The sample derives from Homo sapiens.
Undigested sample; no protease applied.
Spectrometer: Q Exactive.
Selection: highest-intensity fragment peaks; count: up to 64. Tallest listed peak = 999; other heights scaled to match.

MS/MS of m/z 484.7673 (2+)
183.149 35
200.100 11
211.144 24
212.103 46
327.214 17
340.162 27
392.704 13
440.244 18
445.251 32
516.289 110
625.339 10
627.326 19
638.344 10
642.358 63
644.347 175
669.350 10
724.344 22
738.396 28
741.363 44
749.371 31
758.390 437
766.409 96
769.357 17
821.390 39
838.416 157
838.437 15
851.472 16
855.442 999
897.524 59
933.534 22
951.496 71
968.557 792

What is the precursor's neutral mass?
967.520 Da = 2 × (m/z − 1.00728).

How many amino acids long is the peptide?
Residue count: 9.

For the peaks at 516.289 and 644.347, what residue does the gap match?
For a gap of 128.058, the match is glutamine (Q), with residue mass 128.059.

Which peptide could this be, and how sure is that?
LPNQARAQA, 99%

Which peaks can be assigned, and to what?
183.15 is a2, 211.14 is b2, 212.10 is int(PN), 340.16 is int(PNQ), 440.24 is b8^2+, 445.25 is y4, 516.29 is y5, 627.33 is y6-NH3, 644.35 is y6, 741.36 is y7-NH3, 758.39 is y7, 838.42 is y8-NH3, 855.44 is y8